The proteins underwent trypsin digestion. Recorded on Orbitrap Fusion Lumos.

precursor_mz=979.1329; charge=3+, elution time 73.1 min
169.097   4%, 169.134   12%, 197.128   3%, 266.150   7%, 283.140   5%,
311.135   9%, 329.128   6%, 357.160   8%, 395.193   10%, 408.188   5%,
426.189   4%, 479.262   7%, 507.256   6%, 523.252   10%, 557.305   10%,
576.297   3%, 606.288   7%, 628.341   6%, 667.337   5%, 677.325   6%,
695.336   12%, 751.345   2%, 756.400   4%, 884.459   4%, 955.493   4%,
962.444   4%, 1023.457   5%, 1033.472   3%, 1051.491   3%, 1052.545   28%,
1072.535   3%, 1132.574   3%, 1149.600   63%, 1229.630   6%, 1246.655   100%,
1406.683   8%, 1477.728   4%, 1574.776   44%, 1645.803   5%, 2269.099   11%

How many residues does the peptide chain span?
Peptide length = 29 residues.

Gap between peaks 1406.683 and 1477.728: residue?
Subtraction gives 71.045, which matches the residue mass of alanine (A) (71.037).

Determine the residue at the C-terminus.
Arginine, i.e. R.

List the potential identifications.
(pyro)-QGAAPVC(cam)PPAEQTAPAC(cam)PPPAQQAPVGER (confidence 99%)

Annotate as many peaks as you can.
y5 (557.305), y6 (628.341), y7 (756.400), y8 (884.459), y9 (955.493), y10 (1052.545), y11 (1149.600), y12 (1246.655), y13 (1406.683), y14 (1477.728), y15 (1574.776), y16 (1645.803), y22 (2269.099), b4 (311.135), b5 (408.188), b6 (507.256), y11-NH3 (1132.574), y12-NH3 (1229.630), y13-NH3^2 (695.336), a4 (283.140), a6 (479.262), int AP (169.097), int PV-CO (169.134), int PV (197.128), int PPA (266.150), int PAC(cam) (329.128), int PVC(cam) (357.160), int PPAE (395.193), int PPAEQ (523.252)